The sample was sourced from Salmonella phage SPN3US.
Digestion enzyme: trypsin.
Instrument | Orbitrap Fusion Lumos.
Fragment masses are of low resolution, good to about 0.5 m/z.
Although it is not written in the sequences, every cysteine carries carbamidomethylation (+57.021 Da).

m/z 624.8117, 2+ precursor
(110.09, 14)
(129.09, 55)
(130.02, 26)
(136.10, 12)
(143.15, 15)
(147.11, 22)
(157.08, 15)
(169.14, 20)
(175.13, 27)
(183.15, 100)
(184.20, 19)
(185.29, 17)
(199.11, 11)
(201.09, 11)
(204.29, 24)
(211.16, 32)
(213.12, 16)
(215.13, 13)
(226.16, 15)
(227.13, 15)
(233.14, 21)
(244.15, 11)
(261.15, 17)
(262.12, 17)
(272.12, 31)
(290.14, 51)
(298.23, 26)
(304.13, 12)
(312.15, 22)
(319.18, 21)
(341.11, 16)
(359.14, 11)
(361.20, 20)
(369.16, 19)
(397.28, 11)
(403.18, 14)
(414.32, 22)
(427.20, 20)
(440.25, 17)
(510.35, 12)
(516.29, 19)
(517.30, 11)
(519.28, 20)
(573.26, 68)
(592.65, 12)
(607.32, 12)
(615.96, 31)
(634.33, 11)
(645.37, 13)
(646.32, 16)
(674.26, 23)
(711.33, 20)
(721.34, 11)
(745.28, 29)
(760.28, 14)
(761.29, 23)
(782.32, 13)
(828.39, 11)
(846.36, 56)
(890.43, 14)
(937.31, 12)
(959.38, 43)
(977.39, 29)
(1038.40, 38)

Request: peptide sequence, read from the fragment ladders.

From precursor m/z 624.8117 and charge 2+, the neutral mass comes to 1247.609 Da.

Starting from water plus a proton (19.018), the y series reads from the C-terminus:
y1 147.11: +128.09 = K/Q
y3 361.20: +214.09 = possibly D + V, or L/I + T (order not shown)
y5 573.26: +212.06 = possibly D + P, or L/I + V (order not shown)
y6 674.26: +101.00 = T
y7 745.28: +71.02 = A
y8 846.36: +101.08 = T
y9 959.38: +113.02 = L/I
Delta mass, final y ion to intact peptide (MH+): 289.24 = possibly C(+57.02) + E (order not shown)

b ions in order from the N-terminus, measured from a proton (1.007):
b2 143.15: +142.14 = a gap consistent with A + A
b3 290.14: +146.99 = a gap consistent with F, or M(+15.99)
b4 403.18: +113.04 = L/I

Putting the steps together: [142.14 Da][146.99 Da]LTAT[212.06 Da][214.09 Da](K/Q). This is not a full sequence. Leu and Ile weigh the same, so both are written L.

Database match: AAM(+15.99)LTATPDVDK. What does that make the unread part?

AA weighs 142.074, for the gap of 142.14.
M(+15.99) weighs 147.035, for the gap of 146.99.
PD weighs 212.080, for the gap of 212.06.
VD weighs 214.095, for the gap of 214.09.
The peptide's calculated mass is 1247.607 Da.

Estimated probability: 0.99
Peaks accounted for:
ion	m/z
y1	147.11
y3	361.20
y5	573.26
y6	674.26
y7	745.28
y8	846.36
y9	959.38
b2	143.15
b3	290.14
b4	403.18
y1-H2O	129.09
y8-H2O	828.39
b3-H2O	272.12
y2 or a3	262.12
parent-H2O++	615.96